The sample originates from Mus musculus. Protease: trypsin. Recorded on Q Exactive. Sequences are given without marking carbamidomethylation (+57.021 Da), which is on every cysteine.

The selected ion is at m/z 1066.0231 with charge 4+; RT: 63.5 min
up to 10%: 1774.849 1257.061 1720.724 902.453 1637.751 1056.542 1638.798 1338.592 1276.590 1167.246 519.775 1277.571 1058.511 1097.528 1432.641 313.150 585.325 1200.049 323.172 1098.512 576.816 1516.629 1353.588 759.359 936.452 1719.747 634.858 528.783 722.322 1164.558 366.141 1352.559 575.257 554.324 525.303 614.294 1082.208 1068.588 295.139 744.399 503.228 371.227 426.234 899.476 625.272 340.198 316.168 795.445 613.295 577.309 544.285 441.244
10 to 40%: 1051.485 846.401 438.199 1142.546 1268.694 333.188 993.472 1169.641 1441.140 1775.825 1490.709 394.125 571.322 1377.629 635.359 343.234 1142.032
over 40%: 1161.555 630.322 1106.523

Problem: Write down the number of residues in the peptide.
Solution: Its length is 40 residues.

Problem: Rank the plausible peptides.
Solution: ISGLGGMKPNTLVLGFYDDAPPQDHFLTDPAFSEPAEGTR (99%)

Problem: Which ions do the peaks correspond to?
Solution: 333.188: y3 | 630.322: y6 | 759.359: y7 | 846.401: y8 | 993.472: y9 | 1161.555: y11 | 1276.590: y12 | 1377.629: y13 | 1490.709: y14 | 1637.751: y15 | 1774.849: y16 | 1106.523: y20^2 | 1142.032: y21^2 | 1257.061: y23^2 | 1338.592: y24^2 | 371.227: b4 | 744.399: b8 | 1056.542: b11 | 528.783: b11^2 | 1169.641: b12 | 585.325: b12^2 | 1268.694: b13 | 634.858: b13^2 | 316.168: y3-NH3 | 613.295: y6-NH3 | 1097.528: y20-H2O^2 | 519.775: b11-H2O^2 | 576.816: b12-NH3^2 | 343.234: a4 | 295.139: int. PNT-H2O | 313.150: int. PNT | 323.172: int. PPQ | 340.198: int. KPN | 394.125: int. YDD | 426.234: int. PNTL | 438.199: int. PPQD | 441.244: int. KPNT | 525.303: int. PNTLV | 575.257: int. PPQDH | 625.272: int. PQDHF | 722.322: int. PPQDHF

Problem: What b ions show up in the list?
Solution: b4, b8, b11, b12 and b13.